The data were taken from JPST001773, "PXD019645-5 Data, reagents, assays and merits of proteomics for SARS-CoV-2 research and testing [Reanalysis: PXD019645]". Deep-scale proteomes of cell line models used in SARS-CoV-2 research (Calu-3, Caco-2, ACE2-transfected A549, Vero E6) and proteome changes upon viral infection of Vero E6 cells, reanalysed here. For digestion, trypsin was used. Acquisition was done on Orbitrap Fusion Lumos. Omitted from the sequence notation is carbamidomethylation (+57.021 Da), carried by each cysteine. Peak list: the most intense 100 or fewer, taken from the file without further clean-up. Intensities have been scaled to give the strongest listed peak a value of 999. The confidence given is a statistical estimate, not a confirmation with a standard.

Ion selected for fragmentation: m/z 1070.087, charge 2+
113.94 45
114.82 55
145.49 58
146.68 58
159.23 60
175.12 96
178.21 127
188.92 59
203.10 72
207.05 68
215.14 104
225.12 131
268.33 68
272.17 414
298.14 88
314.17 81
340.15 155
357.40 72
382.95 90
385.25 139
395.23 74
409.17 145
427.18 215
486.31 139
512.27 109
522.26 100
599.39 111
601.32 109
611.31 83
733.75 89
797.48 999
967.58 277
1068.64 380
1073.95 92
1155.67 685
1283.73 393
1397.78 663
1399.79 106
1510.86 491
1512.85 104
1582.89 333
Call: ELDSLALNQSTGLPTLTLPR
Chance of being right: 99%
Also possible: n/a
Elemental formula: C93H159N25O32
Intensity explained: 66%
Bond coverage: 11 of 19
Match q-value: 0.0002
Order not fixed by the main ion series: E1-A6, S10-T11, G12-L13, P14-T15
Peak labels:
ion	m/z
y7+	797.48
y11+	1155.67
y13+	1397.78
y14+	1510.86
y2+	272.17
y12+	1283.73
y9+	967.58
b4-H2O+	427.18
b3-H2O+	340.15
y4+	486.31
y3+	385.25
b2-H2O+	225.12
y5+	599.39
a2+	215.14
y1+	175.12
b6-H2O+	611.31